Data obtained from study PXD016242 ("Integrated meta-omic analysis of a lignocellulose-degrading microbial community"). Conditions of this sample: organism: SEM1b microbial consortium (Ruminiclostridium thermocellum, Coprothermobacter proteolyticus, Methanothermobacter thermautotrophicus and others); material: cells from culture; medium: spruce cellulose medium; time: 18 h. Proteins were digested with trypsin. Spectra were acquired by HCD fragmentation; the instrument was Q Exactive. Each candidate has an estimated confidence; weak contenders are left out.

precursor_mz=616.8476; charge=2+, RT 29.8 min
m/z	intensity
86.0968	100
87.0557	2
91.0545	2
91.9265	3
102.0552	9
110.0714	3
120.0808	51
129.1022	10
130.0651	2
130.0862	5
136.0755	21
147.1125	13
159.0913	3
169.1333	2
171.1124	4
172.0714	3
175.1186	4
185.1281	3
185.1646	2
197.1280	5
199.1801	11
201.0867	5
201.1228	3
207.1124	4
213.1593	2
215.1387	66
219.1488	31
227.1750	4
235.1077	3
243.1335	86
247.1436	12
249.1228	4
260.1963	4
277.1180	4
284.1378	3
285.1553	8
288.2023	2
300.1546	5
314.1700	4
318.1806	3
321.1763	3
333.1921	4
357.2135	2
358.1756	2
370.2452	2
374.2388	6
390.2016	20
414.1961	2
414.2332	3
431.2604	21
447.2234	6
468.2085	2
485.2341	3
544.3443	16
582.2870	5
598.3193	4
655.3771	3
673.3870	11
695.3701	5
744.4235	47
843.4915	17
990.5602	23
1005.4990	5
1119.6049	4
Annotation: none
Possible sequences: unassigned